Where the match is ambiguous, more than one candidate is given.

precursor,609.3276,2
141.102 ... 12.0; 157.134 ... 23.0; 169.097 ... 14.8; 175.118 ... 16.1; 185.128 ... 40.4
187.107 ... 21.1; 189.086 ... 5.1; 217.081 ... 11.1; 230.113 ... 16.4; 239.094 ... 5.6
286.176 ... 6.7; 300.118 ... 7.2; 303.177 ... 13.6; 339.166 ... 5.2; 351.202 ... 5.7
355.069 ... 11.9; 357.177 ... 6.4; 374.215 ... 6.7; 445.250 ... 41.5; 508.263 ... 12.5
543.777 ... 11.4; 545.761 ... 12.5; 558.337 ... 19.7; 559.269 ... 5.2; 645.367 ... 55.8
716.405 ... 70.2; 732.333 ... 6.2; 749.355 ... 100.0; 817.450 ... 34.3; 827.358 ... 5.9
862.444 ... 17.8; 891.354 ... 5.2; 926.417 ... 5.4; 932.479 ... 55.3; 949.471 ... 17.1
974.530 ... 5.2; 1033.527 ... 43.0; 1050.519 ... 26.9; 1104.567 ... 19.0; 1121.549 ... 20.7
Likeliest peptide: IATN(deam)TASIAAQR
Confidence in the match: 99%
Not ruled out: n/a
Modified residues: deamidation on N4
Molecular formula: C50H88N16O19
Calculated mass: 1216.6412 Da
Mass error: -0.4 ppm
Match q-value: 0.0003
Measured neutral mass: 1216.641 Da
Peak annotations: 716.405 -> y7+ | 645.367 -> y6+ | 932.479 -> y9+ | 1033.527 -> y10+ | 445.250 -> y4+ | 185.128 -> b2+ | 817.450 -> y8+ | 157.134 -> a2+ | 558.337 -> y5+ | 1104.567 -> y11+ | 175.118 -> y1+ | 303.177 -> y2+ | 508.263 -> y10-H2O++ | 543.777 -> y11-H2O++ | 217.081 -> int. TN(deam) | 374.215 -> y3+ | 286.176 -> b3+ | 189.086 -> int. TN(deam)-CO

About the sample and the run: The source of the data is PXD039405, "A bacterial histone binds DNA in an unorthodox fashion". Recorded for this sample: organism: Bdellovibrio bacteriovorus; material: cells; extract: whole cell extract; method: Q Exactive, HCD, 120 min gradient. Proteins were proteolysed with trypsin. The method of fragmentation was HCD.